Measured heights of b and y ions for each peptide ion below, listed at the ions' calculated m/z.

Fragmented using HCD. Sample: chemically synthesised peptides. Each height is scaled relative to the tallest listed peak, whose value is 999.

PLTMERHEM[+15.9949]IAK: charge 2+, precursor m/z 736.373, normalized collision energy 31
    (147.113) 322 (y1)
    (211.144) 201 (b2)
    (218.150) 245 (y2)
    (312.192) 157 (b3)
    (331.234) 109 (y3)
    (478.269) 63 (y4)
    (497.742) 249 (b8++)
    (571.260) 999 (b9++)
    (572.275) 87 (b5)
    (627.802) 617 (b10++)
    (663.321) 773 (b11++)
    (687.847) 153 (y11++)
    (728.376) 314 (b6)
    (865.435) 106 (b7)
    (994.477) 243 (b8)
    (1160.555) 70 (y9)
    (1254.597) 115 (b10)
    (1261.603) 108 (y10)
    (1325.634) 97 (b11)
    (1374.687) 67 (y11)

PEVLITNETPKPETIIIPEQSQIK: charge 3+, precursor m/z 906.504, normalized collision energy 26
    (147.113) 42 (y1)
    (227.103) 484 (b2)
    (326.171) 576 (b3)
    (415.224) 149 (y7++)
    (439.255) 449 (b4)
    (471.766) 53 (y8++)
    (475.287) 60 (y4)
    (552.339) 189 (b5)
    (603.346) 58 (y5)
    (653.387) 89 (b6)
    (732.389) 62 (y6)
    (767.430) 55 (b7)
    (775.409) 89 (b14++)
    (829.441) 999 (y7)
    (831.951) 87 (b15++)
    (860.996) 151 (y15++)
    (888.493) 149 (b16++)
    (896.472) 124 (b8)
    (911.520) 80 (y16++)
    (942.525) 309 (y8)
    (945.035) 64 (b17++)
    (976.041) 49 (y17++)
    (997.520) 117 (b9)
    (1033.062) 152 (y18++)
    (1055.609) 244 (y9)
    (1083.586) 436 (y19++)
    (1094.573) 82 (b10)
    (1140.128) 247 (y20++)
    (1196.670) 209 (y21++)
    (1246.205) 154 (y22++)
    (1269.741) 51 (y11)
    (1495.837) 98 (y13)

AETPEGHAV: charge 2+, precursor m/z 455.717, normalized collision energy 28
    (118.086) 22 (y1)
    (189.123) 44 (y2)
    (201.087) 767 (b2)
    (302.135) 194 (b3)
    (305.153) 586 (y6++)
    (326.182) 57 (y3)
    (355.677) 316 (y7++)
    (383.204) 129 (y4)
    (397.177) 19 (b8++)
    (420.198) 3 (y8++)
    (512.246) 129 (y5)
    (609.299) 999 (y6)
    (710.347) 451 (y7)
    (722.310) 4 (b7)
    (793.348) 6 (b8)
    (839.389) 11 (y8)

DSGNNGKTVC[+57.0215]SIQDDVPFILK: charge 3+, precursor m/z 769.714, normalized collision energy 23
    (147.113) 142 (y1)
    (203.066) 58 (b2)
    (260.197) 215 (y2)
    (373.281) 54 (y3)
    (374.131) 78 (b4)
    (488.174) 52 (b5)
    (517.222) 109 (b10++)
    (537.795) 275 (y9++)
    (560.738) 148 (b11++)
    (594.337) 61 (y10++)
    (617.402) 683 (y5)
    (673.290) 47 (b7)
    (681.309) 136 (b13++)
    (716.471) 131 (y6)
    (717.869) 46 (y12++)
    (738.823) 65 (b14++)
    (774.338) 69 (b8)
    (796.336) 118 (b15++)
    (831.497) 282 (y7)
    (873.406) 218 (b9)
    (910.485) 149 (y16++)
    (946.524) 817 (y8)
    (967.506) 191 (y17++)
    (1024.528) 110 (y18++)
    (1053.038) 62 (y19++)
    (1074.583) 999 (y9)
    (1120.469) 236 (b11)
    (1233.553) 267 (b12)
    (1274.699) 123 (y11)
    (1434.730) 57 (y12)

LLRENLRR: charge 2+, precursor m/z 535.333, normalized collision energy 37
    (175.119) 999 (y1)
    (227.175) 40 (b2)
    (383.277) 41 (b3)
    (448.277) 56 (b7++)
    (626.362) 39 (b5)
    (687.390) 40 (y5)
    (739.446) 50 (b6)
    (895.547) 206 (b7)

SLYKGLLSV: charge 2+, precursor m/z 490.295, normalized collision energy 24
    (118.086) 283 (y1)
    (201.123) 384 (b2)
    (205.118) 736 (y2)
    (318.202) 47 (y3)
    (364.187) 34 (b3)
    (388.239) 34 (b7++)
    (390.237) 17 (y7++)
    (431.755) 90 (b8++)
    (446.779) 24 (y8++)
    (488.308) 17 (y5)
    (492.282) 13 (b4)
    (549.303) 21 (b5)
    (616.403) 94 (y6)
    (662.387) 344 (b6)
    (775.471) 713 (b7)
    (779.466) 999 (y7)
    (862.503) 361 (b8)
    (892.550) 9 (y8)